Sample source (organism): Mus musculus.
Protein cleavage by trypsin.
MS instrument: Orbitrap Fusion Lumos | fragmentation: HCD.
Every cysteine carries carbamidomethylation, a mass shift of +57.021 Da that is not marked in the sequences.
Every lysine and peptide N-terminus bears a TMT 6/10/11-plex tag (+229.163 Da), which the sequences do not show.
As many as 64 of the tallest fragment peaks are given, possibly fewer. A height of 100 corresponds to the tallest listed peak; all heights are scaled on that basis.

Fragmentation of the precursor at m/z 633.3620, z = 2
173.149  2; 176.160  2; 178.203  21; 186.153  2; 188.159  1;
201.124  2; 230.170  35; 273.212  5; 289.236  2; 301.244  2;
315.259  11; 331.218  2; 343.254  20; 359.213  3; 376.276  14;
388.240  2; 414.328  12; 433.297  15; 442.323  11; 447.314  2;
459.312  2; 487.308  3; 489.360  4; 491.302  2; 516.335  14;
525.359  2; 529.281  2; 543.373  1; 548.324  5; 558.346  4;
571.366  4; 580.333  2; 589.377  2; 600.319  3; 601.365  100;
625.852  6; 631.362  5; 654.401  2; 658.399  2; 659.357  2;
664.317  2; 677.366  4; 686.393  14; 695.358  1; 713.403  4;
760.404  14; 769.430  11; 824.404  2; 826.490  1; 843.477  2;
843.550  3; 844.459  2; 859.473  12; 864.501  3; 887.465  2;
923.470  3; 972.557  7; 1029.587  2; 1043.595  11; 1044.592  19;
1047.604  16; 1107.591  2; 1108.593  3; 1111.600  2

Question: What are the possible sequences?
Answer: LVM[Oxidation]EDGK - 99%

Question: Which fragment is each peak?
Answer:
mz,ion
230.170,tag ion
315.259,a1
343.254,b1
376.276,y1
414.328,a2
433.297,y2
442.323,b2
525.359,b3-CH4SO
548.324,y3
601.365,p-CH4SO^2
654.401,b4-CH4SO
659.357,y4-H2O
677.366,y4
760.404,y5-CH4SO
769.430,b5-CH4SO
824.404,y5
859.473,y6-CH4SO
923.470,y6

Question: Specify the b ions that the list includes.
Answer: b1 and b2.

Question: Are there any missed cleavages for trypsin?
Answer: None present.

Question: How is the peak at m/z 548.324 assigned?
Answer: m/z 548.324 is assigned as y3, that is, the last 3 residues (DGK), charge 1+.

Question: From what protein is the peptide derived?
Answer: Glutamine--tRNA ligase (Qars1, Q8BML9), residues 406 to 412.